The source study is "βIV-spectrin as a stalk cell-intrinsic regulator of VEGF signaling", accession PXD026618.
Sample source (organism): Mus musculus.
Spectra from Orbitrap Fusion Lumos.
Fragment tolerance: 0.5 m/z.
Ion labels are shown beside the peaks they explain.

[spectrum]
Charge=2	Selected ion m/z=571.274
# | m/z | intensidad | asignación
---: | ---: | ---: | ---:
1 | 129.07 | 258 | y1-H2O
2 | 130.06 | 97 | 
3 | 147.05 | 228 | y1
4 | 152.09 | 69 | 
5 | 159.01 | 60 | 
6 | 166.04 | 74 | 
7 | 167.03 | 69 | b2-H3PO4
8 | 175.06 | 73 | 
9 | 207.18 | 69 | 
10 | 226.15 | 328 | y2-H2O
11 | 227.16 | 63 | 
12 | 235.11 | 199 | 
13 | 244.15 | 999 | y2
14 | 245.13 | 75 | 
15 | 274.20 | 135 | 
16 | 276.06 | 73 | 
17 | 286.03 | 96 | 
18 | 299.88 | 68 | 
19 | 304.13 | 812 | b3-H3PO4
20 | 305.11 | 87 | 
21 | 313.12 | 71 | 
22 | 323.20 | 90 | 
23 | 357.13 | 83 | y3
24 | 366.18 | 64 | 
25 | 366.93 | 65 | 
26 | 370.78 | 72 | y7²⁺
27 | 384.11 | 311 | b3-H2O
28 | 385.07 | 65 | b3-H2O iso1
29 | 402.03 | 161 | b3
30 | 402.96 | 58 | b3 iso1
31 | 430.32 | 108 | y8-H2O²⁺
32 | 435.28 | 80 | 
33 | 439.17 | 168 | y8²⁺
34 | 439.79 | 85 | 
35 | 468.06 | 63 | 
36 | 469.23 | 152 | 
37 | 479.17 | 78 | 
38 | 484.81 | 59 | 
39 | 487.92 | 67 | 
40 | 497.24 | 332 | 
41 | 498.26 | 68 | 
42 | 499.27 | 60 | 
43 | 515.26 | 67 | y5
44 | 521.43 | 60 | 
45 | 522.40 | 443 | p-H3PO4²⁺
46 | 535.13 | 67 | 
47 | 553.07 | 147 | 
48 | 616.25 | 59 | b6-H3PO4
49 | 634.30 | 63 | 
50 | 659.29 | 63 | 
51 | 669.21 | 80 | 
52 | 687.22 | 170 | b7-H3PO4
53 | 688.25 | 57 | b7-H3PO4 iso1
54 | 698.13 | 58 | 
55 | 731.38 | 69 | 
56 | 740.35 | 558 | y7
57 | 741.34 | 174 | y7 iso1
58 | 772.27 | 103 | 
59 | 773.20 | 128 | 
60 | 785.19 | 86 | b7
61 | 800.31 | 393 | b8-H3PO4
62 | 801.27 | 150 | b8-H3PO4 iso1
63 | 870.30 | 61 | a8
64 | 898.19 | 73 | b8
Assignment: S[Phospho]PHPQSALPK
ID confidence: very strong, 99%
Competing matches: nothing close
Elemental formula: C47H77N14O17P | Share of listed intensity explained: 64% | Backbone bonds with an ion: 6 of 9 | Source protein: Myb-binding protein 1A (Mybbp1a, Q7TPV4) | Protein positions: 1303-1312 | Organism: Mus musculus | Observed mass: 1140.533 Da | Order not fixed by the main ion series: S1-P2, P4-Q5, S6-A7